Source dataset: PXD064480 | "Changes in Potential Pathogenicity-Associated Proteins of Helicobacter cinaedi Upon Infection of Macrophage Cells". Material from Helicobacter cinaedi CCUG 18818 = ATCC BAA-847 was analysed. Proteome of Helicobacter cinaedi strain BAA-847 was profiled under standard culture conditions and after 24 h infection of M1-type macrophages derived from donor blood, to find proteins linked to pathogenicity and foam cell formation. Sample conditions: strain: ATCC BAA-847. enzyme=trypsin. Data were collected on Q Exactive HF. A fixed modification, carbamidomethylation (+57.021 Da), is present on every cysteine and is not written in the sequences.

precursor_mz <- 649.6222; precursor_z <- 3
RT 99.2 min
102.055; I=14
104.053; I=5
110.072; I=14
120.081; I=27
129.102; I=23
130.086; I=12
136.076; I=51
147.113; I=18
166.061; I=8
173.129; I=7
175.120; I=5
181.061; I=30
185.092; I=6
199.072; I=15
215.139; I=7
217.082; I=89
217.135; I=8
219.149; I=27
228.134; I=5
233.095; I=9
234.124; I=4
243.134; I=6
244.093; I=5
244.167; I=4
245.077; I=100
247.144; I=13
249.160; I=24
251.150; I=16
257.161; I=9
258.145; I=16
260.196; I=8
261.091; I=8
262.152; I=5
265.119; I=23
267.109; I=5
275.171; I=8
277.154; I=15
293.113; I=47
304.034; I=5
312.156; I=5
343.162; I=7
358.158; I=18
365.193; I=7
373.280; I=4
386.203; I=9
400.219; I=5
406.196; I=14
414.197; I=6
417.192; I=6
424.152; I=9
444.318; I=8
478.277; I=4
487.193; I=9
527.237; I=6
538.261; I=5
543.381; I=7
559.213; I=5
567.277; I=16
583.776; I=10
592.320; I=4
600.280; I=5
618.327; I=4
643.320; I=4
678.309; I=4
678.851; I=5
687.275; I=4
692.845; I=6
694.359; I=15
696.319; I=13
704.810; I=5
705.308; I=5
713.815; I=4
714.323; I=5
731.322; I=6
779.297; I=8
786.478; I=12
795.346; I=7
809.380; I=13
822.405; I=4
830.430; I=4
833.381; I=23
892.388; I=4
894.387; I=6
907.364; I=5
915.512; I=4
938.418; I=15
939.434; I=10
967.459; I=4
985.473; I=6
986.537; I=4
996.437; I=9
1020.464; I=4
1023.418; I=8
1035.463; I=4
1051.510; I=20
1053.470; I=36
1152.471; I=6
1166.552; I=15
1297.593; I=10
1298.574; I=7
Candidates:
#1 DELYEMLGYHEYEQK (99%)
PTMs: none; Molecular formula: C87H123N19O30S; Precursor mass error: +2.2 ppm; Intensity explained: 63%; From protein: 2-methylisocitrate lyase (prpB, A0AAI8MNY6); Location: 268-282; Organism: Helicobacter cinaedi; Observed mass: 1945.845 Da; Order not fixed by the main ion series: D1-E2, Y12-E13
Labelled peaks: b2 (245.077) | a2 (217.082) | imm. Y (136.076) | internal-YE (293.113) | y8 (1053.470) | internal-LY-CO (249.160) | internal-YE-CO (265.119) | y1-H2O (129.102) | y6 (833.381) | b3 (358.158) | y1 (147.113) | y2-NH3 (258.145) | y4 (567.277) | y9 (1166.552) | internal-LY (277.154) | imm. E (102.055) | internal-ELY (406.196) | imm. H (110.072) | y5 (696.319) | y1-NH3 (130.086) | y10 (1297.593) | y9++ (583.776) | internal-YEM (424.152) | internal-EM-CO (233.095) | y7 (996.437) | y2-H2O (257.161) | y3-H2O (386.203) | internal-GYHE (487.193) | y2 (275.171) | internal-EM (261.091) | internal-EL-CO (215.139) | y12++ (795.346) | b7 (894.387) | y6++ (417.192) | internal-EL (243.134) | y8++ (527.237) | internal-HEYE (559.213) | y11-NH3++ (705.308) | internal-HE (267.109) | y11++ iso1 (714.323) | imm. M (104.053) | y11-H2O++ (704.810) | y5-H2O (678.309) | y11++ (713.815) | y8-H2O (1035.463)
Apparently also in the isolation window: IHNLNETYKDGVINAENEVALLK (4+, m/z 650.10): b2 (251.150) | y2 (260.196) | b3 (365.193) | y3 (373.280) | y4 (444.318) | b4 (478.277) | b5 (592.320) | b7 (822.405) | y8 (915.512) | b8 (985.473)